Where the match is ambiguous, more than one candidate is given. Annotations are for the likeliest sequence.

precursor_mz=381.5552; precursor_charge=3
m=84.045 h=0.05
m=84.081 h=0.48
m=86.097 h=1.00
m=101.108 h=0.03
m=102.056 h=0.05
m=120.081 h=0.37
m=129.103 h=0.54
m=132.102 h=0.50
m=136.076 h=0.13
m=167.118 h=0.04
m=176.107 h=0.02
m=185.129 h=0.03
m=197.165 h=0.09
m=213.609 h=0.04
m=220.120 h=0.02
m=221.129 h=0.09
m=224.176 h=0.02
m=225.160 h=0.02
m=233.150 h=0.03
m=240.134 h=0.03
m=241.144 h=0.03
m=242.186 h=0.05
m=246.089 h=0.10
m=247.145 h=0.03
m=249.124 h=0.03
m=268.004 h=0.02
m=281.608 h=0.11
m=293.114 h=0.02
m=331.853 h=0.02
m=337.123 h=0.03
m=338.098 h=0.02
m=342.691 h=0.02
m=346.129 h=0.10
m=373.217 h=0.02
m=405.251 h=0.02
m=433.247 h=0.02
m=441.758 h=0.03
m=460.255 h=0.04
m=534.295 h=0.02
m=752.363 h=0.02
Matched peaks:
- 84.045: imm(E-18)
- 84.081: imm(K-17)
- 86.097: imm(L/I)
- 101.108: a1
- 102.056: imm(E)
- 120.081: imm(F)
- 132.102: y1
- 136.076: imm(Y)
- 221.129: TF-28 internal
- 224.176: b2-18
- 225.160: b2-17
- 233.150: y2
- 242.186: b2
- 249.124: TF internal
- 293.114: YE internal
- 373.217: b6-18^2+
- 405.251: b3
- 534.295: b4
Best match: KIYEKTFTL
Probability: 99%
Monoisotopic mass: 1141.6383 Da
Precursor mass error: +4.8 ppm
Taxon: Homo sapiens
Order not shown by the fragments: K1-I2, K5-F7

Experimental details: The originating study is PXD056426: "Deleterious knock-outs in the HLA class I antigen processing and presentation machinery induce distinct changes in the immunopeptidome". The sample material stems from Homo sapiens. No protease step here; the peptides were measured undigested. Setup: Q Exactive HF, HCD.